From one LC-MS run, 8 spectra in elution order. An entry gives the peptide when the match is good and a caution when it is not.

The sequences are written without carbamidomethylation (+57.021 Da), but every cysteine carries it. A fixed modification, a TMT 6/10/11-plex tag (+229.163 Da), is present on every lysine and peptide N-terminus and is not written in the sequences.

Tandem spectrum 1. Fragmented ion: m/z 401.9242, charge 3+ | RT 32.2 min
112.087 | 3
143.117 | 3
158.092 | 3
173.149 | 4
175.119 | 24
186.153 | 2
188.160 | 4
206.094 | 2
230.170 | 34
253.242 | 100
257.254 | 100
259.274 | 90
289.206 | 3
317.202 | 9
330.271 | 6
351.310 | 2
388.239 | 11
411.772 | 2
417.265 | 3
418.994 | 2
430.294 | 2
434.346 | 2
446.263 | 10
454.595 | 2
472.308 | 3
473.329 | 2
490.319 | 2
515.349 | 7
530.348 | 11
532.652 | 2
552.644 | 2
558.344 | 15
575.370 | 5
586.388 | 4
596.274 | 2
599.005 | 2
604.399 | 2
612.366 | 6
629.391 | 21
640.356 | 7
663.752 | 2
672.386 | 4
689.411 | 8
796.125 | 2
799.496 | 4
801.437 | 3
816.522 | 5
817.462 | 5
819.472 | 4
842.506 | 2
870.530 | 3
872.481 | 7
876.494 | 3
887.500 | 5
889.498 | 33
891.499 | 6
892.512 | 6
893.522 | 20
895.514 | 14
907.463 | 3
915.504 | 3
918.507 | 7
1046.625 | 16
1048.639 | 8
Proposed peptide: SAGINKR
Conf.: 0.75
Close rivals: something else (0.25)
Fragment ions: y1 = 175.119, y5 = 816.522, b1 = 317.202, b2 = 388.239, b4 = 558.344, b5 = 672.386, y1-NH3 = 158.092, y2-NH3 = 515.349, y3-NH3 = 629.391, y5-NH3 = 799.496, y6-NH3 = 870.530, a1 = 289.206, a3 = 417.265, a4 = 530.348, R-NH3 immonium = 112.087, cleaved tag = 230.170

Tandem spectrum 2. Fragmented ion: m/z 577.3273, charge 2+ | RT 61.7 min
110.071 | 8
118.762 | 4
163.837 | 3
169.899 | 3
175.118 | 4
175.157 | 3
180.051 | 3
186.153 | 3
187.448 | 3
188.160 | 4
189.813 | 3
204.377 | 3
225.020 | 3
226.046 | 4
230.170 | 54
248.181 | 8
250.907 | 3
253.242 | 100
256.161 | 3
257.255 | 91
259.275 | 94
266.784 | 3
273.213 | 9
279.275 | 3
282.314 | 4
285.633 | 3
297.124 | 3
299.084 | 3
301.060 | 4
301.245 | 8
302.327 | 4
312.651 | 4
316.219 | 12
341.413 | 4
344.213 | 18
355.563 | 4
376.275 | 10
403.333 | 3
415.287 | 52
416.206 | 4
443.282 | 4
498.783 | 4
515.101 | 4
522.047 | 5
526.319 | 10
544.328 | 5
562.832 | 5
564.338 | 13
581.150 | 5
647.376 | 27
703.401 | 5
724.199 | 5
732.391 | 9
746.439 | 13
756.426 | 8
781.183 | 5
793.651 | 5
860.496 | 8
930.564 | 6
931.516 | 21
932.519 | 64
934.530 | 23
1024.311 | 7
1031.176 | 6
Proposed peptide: unknown

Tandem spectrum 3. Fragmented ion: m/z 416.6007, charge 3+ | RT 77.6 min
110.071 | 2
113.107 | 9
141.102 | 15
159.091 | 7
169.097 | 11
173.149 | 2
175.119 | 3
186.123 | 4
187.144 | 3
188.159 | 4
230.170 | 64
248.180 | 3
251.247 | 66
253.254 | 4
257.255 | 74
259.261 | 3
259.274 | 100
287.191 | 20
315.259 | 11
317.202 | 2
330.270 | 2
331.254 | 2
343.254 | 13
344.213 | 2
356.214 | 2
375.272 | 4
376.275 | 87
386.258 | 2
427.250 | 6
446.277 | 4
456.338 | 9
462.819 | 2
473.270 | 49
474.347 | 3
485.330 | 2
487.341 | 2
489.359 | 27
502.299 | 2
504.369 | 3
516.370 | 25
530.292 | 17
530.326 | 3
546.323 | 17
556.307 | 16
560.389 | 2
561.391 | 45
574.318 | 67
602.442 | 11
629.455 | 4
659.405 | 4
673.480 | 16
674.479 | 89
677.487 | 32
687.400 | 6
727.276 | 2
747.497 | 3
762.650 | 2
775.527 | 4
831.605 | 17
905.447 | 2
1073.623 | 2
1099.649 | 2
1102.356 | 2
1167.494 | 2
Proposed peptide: unknown

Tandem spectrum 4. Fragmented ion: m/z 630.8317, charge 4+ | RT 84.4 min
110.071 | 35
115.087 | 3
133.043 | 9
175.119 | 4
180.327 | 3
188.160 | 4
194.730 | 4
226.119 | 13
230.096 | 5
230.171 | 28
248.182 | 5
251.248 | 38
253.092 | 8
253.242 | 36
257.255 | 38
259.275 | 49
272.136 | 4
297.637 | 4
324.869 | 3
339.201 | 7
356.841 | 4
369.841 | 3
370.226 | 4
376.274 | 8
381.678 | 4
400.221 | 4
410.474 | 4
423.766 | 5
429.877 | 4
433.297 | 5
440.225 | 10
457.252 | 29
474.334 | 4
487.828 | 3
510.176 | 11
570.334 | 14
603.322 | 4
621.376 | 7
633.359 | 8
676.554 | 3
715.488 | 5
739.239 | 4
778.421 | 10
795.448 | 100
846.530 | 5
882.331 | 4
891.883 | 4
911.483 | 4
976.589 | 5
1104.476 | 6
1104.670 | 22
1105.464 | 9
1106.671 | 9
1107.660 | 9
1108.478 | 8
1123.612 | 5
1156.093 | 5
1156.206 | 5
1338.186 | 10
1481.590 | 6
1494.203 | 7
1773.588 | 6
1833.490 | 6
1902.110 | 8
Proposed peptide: KQMPLCPCHDPQLPANR
Conf.: 0.90
Monoisotopic mass: 2519.2965 Da
Order taken from the database: K1-Q2, P4-D10, P11-Q12, P14-N16
Fragment ions: y1 = 175.119, y4 = 457.252, y5 = 570.334, y7 = 795.448, b2 = 715.488, b3 = 846.530, b3²⁺ = 423.766, y2-NH3 = 272.136, y4-NH3 = 440.225, y7-NH3 = 778.421, PQL internal = 339.201, PCHD internal = 510.176, H immonium = 110.071, C(cam) immonium = 133.043, cleaved tag = 230.171

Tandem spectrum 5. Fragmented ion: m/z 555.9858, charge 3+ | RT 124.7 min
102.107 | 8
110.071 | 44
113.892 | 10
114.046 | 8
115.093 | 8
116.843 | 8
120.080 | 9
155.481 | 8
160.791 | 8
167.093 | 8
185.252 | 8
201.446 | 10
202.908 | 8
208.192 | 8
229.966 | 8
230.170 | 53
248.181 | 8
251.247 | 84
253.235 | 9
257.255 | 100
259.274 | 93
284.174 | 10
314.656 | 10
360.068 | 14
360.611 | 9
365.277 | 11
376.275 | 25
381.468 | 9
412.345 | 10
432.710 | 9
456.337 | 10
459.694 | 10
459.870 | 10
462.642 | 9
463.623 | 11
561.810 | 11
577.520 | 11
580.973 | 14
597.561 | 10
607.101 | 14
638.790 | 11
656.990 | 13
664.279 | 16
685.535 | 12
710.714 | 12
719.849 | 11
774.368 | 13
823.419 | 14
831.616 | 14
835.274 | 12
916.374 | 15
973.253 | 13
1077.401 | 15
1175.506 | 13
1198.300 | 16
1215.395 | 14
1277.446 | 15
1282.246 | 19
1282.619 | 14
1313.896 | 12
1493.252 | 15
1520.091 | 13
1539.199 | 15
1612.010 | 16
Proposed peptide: no confident match

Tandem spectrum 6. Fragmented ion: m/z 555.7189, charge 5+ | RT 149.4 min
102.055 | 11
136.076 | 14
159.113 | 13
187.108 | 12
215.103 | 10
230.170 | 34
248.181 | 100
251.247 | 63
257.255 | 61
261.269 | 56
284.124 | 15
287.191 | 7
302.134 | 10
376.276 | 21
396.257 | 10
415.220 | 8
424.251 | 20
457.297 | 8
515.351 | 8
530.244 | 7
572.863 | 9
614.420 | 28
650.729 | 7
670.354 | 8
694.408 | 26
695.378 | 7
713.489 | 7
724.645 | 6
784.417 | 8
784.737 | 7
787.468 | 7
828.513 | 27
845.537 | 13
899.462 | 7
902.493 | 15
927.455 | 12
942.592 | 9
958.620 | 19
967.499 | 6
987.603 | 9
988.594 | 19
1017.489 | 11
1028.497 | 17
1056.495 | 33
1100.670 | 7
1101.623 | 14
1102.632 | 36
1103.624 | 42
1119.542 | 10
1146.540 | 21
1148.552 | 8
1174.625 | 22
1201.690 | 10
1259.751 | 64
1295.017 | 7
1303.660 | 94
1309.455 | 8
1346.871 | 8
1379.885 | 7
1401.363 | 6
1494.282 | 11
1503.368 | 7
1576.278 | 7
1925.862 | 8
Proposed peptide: unassigned

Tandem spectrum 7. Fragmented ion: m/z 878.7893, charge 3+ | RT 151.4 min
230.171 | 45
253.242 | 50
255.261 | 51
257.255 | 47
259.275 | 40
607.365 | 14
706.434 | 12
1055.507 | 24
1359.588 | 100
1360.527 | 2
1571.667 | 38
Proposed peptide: no peptide assigned

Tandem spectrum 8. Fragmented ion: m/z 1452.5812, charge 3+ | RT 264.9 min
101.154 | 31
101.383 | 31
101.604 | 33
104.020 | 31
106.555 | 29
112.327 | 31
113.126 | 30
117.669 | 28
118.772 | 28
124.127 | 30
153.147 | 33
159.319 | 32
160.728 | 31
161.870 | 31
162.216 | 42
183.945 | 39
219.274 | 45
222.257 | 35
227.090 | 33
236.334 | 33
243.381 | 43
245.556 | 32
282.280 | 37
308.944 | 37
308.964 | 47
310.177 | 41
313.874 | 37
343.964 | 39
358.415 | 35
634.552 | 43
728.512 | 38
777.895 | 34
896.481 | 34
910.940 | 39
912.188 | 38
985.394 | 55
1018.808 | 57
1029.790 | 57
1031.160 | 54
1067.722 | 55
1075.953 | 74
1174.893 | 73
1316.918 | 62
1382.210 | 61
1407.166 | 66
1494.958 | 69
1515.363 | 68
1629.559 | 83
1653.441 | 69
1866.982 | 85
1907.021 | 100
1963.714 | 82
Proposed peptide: no confident match

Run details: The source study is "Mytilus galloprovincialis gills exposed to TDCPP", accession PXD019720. The sample analysed here came from Mytilus galloprovincialis. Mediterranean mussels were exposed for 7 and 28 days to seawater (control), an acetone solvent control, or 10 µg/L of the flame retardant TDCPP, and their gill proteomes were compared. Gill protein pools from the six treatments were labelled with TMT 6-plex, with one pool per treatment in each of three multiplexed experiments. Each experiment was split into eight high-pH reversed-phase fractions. Gill proteins extracted in urea/thiourea/CHAPS, pooled (4 gills), acetone-precipitated, reduced, alkylated, trypsin-digested, TMT6plex-labelled, high-pH reversed-phase fractionated (8 fractions); nanoLC-MS/MS on an LTQ Orbitrap Elite. Sample conditions: run type: fraction series; material: gills; mixed conditions: control, solvent control (acetone) and TDCPP 10 µg/L at 7 and 28 days; extract: high pH reversed-phase peptide fraction; fraction: fraction 7. The proteins underwent trypsin digestion. Instrument for these spectra: LTQ Orbitrap Elite.